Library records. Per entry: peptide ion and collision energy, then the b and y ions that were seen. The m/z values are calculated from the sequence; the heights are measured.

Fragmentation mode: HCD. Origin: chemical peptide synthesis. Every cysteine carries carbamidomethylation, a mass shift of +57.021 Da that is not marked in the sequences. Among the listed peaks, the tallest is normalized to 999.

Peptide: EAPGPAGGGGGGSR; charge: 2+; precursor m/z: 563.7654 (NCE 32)
298.140 31 b3
386.688 365 y10^2
415.199 97 y11^2
463.726 999 y12^2
490.237 38 y6
547.258 50 y7
604.280 203 y8
675.317 69 y9
772.370 80 y10
829.391 122 y11
926.444 60 y12

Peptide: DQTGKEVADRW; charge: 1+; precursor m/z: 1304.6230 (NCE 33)
205.097 10 y1
244.093 82 b2
345.140 41 b3
361.198 999 y2
402.162 23 b4
476.225 41 y3
530.257 45 b5
547.262 56 y4
646.331 271 y5
659.299 224 b6
758.368 137 b7
775.373 55 y6
829.405 63 b8
903.468 47 y7
944.432 90 b9
960.490 64 y8
1061.537 53 y9
1100.533 162 b10
1189.596 996 y10

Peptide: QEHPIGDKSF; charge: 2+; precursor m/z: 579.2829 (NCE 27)
166.086 446 y1
253.118 612 y2
453.227 479 b8^2
496.743 999 b9^2
905.448 647 b8
992.480 181 b9

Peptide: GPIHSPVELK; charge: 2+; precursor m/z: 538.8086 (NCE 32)
147.113 482 y1
155.081 600 b2
260.197 659 y2
268.166 86 b3
295.158 12 b6^2
344.692 19 b7^2
389.239 107 y3
405.224 999 b4
405.229 999 y7^2
409.214 63 b8^2
461.771 56 y8^2
465.756 12 b9^2
488.308 23 y4
492.257 328 b5
510.298 123 y9^2
585.361 427 y5
589.309 9 b6
672.393 729 y6
688.378 90 b7
809.452 610 y7
817.420 384 b8
922.536 151 y8
930.504 140 b9

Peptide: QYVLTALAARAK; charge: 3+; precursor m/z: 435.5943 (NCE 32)
147.113 21 y1
218.150 16 y2
223.148 10 y4^2
258.666 64 y5^2
292.129 38 b2
315.208 149 y6^2
350.727 84 y7^2
374.251 38 y3
391.198 51 b3
401.251 138 y8^2
445.288 322 y4
457.793 102 y9^2
504.282 13 b4
507.327 28 y10^2
516.325 999 y5
579.835 7 b11^2
588.859 4 y11^2
605.329 5 b5
629.409 455 y6
676.366 12 b6
700.446 293 y7
801.494 206 y8
914.578 29 y9

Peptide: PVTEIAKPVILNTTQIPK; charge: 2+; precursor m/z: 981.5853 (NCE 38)
147.113 174 y1
197.128 575 b2
244.166 784 y2
298.176 449 b3
357.250 69 y3
427.219 999 b4
468.282 21 b9^2
485.308 11 y4
524.824 15 b10^2
540.303 332 b5
586.356 21 y5
611.340 209 b6
638.387 82 b12^2
687.404 48 y6
688.911 16 b13^2
739.435 168 b7
801.446 40 y7
836.488 34 b8
914.531 38 y8
935.556 70 b9
1048.640 96 b10
1126.683 12 y10
1161.724 62 b11
1223.736 181 y11
1275.767 15 b12
1351.831 39 y12
1422.868 34 y13

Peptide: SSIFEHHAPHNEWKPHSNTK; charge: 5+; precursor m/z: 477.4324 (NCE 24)
147.113 131 y1
175.071 999 b2
342.177 517 y6^2
376.193 115 y9^3
414.207 109 y10^3
449.235 83 y4
459.893 138 y11^3
492.244 351 y12^3
499.264 311 y8^2
515.923 261 y13^3
561.610 417 y14^3
564.266 322 b5
607.296 666 y15^3
620.807 356 y10^2
650.310 628 y16^3
683.347 367 y6
699.333 949 y17^3
737.863 226 y12^2
841.911 129 y14^2

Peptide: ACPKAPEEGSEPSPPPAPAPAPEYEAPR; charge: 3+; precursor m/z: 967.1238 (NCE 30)
175.119 5 y1
272.172 16 y2
329.128 54 b3
343.209 35 y3
431.209 40 y7^2
466.727 5 y8^2
472.251 9 y4
515.254 77 y9^2
550.772 7 y10^2
599.299 55 y11^2
625.313 60 b6
627.277 43 b12^2
634.817 11 y12^2
635.315 30 y5
683.344 25 y13^2
719.319 24 b14^2
731.870 999 y14^2
764.357 4 y6
767.846 16 b15^2
780.396 16 y15^2
816.372 15 b16^2
823.912 47 y16^2
851.891 23 b17^2
861.410 77 y7
932.447 11 y8
935.936 15 b19^2
980.476 19 y19^2
1029.500 145 y9
1073.508 4 y21^2
1100.537 20 y10
1197.590 235 y11
1253.547 108 b12
1268.627 30 y12
1365.680 100 y13
1437.631 109 b14
1462.733 48 y14
1646.817 14 y16
1702.774 14 b17

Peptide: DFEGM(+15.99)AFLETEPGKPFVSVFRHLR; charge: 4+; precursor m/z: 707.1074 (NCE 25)
175.119 28 y1
263.103 773 b2
392.145 218 b3
449.167 79 b4
513.968 158 y13^3
556.983 18 y14^3
590.665 79 y15^3
596.202 63 b5
629.364 121 y10^2
633.679 195 y16^3
667.239 45 b6
671.374 394 y17^3
720.397 430 y18^3
721.923 14 y12^2
744.076 513 y19^3
770.449 398 y13^2
793.088 175 y20^3
812.095 999 y21^3
814.308 26 b7
834.970 81 y14^2
855.109 694 y22^3
885.494 142 y15^2
927.392 16 b8
950.015 149 y16^2
1006.557 141 y17^2
1080.092 35 y18^2
1115.610 33 y19^2

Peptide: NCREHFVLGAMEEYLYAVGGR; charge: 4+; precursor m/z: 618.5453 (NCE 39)
175.119 523 y1
232.140 58 y2
289.162 401 y3
349.145 135 b5^2
388.230 422 y4
422.680 536 b6^2
459.267 692 y5
472.214 282 b7^2
528.756 238 b8^2
557.267 595 b9^2
578.785 107 y10^2
592.785 768 b10^2
622.331 999 y6
644.306 113 y11^2
658.305 215 b11^2
697.283 131 b5
722.827 238 b12^2
735.415 207 y7
787.348 303 b13^2
844.352 123 b6
868.880 53 b14^2
898.478 114 y8
943.420 198 b7
1056.504 116 b8
1156.563 70 y10
1184.563 122 b10

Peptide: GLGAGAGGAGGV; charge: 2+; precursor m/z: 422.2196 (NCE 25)
118.086 999 y1
171.113 418 b2
175.108 581 y2
228.134 403 b3
232.129 322 y3
299.171 172 b4
303.166 99 y4
360.188 132 y5
417.209 340 y6
427.230 168 b6
541.273 110 b8
545.268 147 y8
612.310 87 b9
669.331 172 b10
673.326 151 y10
726.353 247 b11

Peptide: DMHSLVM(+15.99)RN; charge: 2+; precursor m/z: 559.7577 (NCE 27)
133.061 62 y1
247.075 18 b2
289.162 40 y2
384.134 456 b3
436.197 94 y3
436.724 999 y7^2
471.166 140 b4
493.731 147 b8^2
502.244 271 y8^2
535.266 193 y4
584.250 80 b5
648.350 181 y5
683.318 60 b6
735.382 507 y6
830.354 21 b7
872.441 80 y7

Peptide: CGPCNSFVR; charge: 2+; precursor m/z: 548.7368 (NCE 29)
175.119 176 y1
218.059 200 b2
274.187 74 y2
315.112 115 b3
391.684 26 y6^2
421.256 93 y3
440.211 999 y7^2
468.721 178 y8^2
475.143 29 b4
508.288 171 y4
589.186 7 b5
622.331 284 y5
782.361 224 y6
879.414 544 y7
936.436 167 y8